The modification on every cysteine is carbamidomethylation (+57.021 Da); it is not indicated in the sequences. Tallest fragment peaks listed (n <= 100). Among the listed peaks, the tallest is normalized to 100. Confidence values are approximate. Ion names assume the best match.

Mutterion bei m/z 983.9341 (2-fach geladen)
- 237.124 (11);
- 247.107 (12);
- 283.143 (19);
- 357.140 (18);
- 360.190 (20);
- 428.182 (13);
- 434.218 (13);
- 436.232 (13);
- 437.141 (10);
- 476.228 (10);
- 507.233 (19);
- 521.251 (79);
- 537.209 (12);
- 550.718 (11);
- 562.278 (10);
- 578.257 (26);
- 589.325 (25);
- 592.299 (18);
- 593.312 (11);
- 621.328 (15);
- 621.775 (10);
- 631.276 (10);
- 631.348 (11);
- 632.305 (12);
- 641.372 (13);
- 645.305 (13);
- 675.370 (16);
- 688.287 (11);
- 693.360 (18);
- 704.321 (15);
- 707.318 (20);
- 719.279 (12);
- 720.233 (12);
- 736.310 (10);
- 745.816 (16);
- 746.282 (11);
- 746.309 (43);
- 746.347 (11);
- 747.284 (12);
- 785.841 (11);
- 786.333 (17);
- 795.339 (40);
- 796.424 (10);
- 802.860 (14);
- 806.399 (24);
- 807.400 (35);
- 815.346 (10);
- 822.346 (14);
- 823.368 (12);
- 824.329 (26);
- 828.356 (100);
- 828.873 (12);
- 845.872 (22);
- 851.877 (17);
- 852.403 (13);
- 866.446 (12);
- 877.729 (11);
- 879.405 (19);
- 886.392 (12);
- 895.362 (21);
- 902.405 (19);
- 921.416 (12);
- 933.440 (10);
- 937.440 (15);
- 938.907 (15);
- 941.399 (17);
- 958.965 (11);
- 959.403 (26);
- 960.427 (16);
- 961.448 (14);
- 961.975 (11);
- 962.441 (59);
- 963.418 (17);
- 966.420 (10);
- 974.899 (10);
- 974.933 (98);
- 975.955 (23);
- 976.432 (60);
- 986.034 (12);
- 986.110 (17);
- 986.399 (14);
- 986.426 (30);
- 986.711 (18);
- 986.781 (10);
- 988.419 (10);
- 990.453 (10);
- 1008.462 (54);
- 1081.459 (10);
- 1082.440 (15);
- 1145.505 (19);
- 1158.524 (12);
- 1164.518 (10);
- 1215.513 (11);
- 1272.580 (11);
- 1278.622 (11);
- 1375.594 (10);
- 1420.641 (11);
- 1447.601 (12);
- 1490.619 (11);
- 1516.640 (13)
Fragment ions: 237.124 (a2) | 247.107 (b2-H2O) | 360.190 (b3-H2O) | 434.218 (y3) | 521.251 (y4) | 592.299 (b5) | 621.775 (y10-H2O++) | 688.287 (y11++) | 707.318 (b6) | 745.816 (y12++) | 786.333 (y13-H2O++) | 795.339 (y13++) | 806.399 (y6) | 822.346 (b7) | 851.877 (y14++) | 902.405 (y15++) | 921.416 (y7) | 941.399 (b8-H2O) | 959.403 (b8) | 974.933 (p-H2O++) | 990.453 (y8-H2O) | 1008.462 (y8) | 1145.505 (y9) | 1375.594 (y11) | 1490.619 (y12) | 1516.640 (b13-NH3)
Leading candidate: YTIVDDN(+0.98)HSDWVSCVR
Estimated confidence: probable
Modifications: deamidation on N7 | Elemental formula: C84H123N23O30S | Error: +0.5 ppm | Intensity explained: 33% | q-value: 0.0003 | Observed mass: 1965.854 Da

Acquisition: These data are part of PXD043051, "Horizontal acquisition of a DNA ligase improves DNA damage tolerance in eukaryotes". The origin of the sample is Adineta vaga. Sample details: material: whole animal soluble protein extract. Proteins were digested with trypsin. Tandem mass spectra were obtained on timsTOF Pro.